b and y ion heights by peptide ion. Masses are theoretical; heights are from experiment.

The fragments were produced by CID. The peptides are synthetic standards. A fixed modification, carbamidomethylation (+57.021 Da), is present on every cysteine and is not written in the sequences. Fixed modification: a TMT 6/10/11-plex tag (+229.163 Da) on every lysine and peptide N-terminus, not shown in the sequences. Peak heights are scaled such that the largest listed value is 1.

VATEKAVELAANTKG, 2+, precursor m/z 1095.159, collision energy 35
329.24; 0.060 <b1> | 400.28; 0.080 <b2> | 433.30; 0.170 <y2> | 501.32; 0.050 <b3>
534.34; 0.160 <y3> | 566.33; 0.030 <y9++> | 579.37; 0.040 <b7++> | 630.37; 0.210 <b4>
643.89; 0.070 <b8++> | 648.39; 0.280 <y4> | 700.43; 0.100 <b9++> | 719.42; 0.360 <y5>
735.95; 0.090 <b10++> | 771.47; 0.100 <b11++> | 780.48; 0.290 <y11++> | 790.46; 0.410 <y6>
828.49; 0.140 <b12++> | 845.00; 0.060 <y12++> | 879.01; 0.050 <b13++> | 895.52; 0.180 <y13++>
903.55; 0.490 <y7> | 931.04; 0.440 <y14++> | 987.62; 0.430 <b5> | 1032.59; 0.490 <y8>
1057.64; 1.000 <b14++> | 1058.66; 0.600 <b6> | 1131.66; 0.340 <y9> | 1157.73; 0.500 <b7>
1202.69; 0.390 <y10> | 1286.77; 0.590 <b8> | 1399.86; 0.440 <b9> | 1470.89; 0.370 <b10>
1541.93; 0.250 <b11> | 1559.95; 0.160 <y11> | 1655.97; 0.130 <b12> | 1688.99; 0.060 <y12>
1757.02; 0.120 <b13> | 1790.04; 0.090 <y13> | 1861.08; 0.110 <y14>

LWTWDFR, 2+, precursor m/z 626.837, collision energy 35
322.19; 0.740 <y2> | 343.25; 0.040 <b1> | 529.33; 0.030 <b2> | 724.34; 0.010 <y5>
816.46; 0.010 <b4> | 910.42; 0.030 <y6> | 931.49; 1.000 <b5> | 1078.56; 0.020 <b6>

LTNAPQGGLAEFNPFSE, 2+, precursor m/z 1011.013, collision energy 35
343.25; 0.057 <b1> | 382.16; 0.034 <y3> | 444.30; 0.057 <b2> | 479.21; 0.540 <y4>
558.34; 0.184 <b3> | 593.26; 0.540 <y5> | 629.38; 0.460 <b4> | 726.43; 0.069 <b5>
740.33; 0.529 <y6> | 854.49; 0.356 <b6> | 869.37; 0.414 <y7> | 911.51; 0.126 <b7>
940.40; 0.483 <y8> | 968.54; 0.368 <b8> | 1053.49; 0.057 <y9> | 1081.62; 0.644 <b9>
1110.51; 0.092 <y10> | 1152.66; 0.644 <b10> | 1167.53; 0.172 <y11> | 1281.70; 0.552 <b11>
1295.59; 0.034 <y12> | 1392.64; 0.299 <y13> | 1428.77; 0.942 <b12> | 1463.68; 0.092 <y14>
1542.81; 1.000 <b13> | 1577.72; 0.046 <y15> | 1678.77; 0.023 <y16>

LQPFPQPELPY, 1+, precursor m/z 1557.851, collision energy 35
471.31; 0.090 <b2> | 568.37; 0.010 <b3> | 618.31; 0.040 <y5> | 715.43; 0.350 <b4>
812.49; 0.020 <b5> | 843.42; 0.090 <y7> | 940.55; 0.500 <b6> | 990.49; 0.020 <y8>
1087.55; 0.300 <y9> | 1166.64; 0.450 <b8> | 1215.60; 0.050 <y10> | 1279.72; 1.000 <b9>
1376.78; 0.080 <b10>

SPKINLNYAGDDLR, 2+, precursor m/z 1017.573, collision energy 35
288.20; 0.170 <y2> | 317.20; 0.050 <b1> | 403.23; 0.160 <y3> | 518.26; 0.080 <y4>
575.28; 0.050 <y5> | 575.78; 0.020 <y10++> | 613.39; 0.070 <b7++> | 646.32; 0.060 <y6>
694.92; 0.060 <b8++> | 730.44; 0.070 <b9++> | 758.95; 0.060 <b10++> | 771.51; 0.140 <b3>
809.38; 0.070 <y7> | 816.46; 0.100 <b11++> | 859.48; 1.000 <y13++> | 873.97; 0.230 <b12++>
884.60; 0.140 <b4> | 923.42; 0.100 <y8> | 930.52; 0.100 <b13++> | 998.64; 0.090 <b5>
1036.51; 0.050 <y9> | 1111.72; 0.070 <b6> | 1150.55; 0.150 <y10> | 1225.77; 0.090 <b7>
1263.63; 0.080 <y11> | 1388.83; 0.060 <b8> | 1459.87; 0.040 <b9> | 1516.89; 0.020 <b10>
1620.89; 0.010 <y12> | 1631.92; 0.230 <b11> | 1717.94; 0.160 <y13> | 1746.94; 0.560 <b12>
1860.03; 0.070 <b13>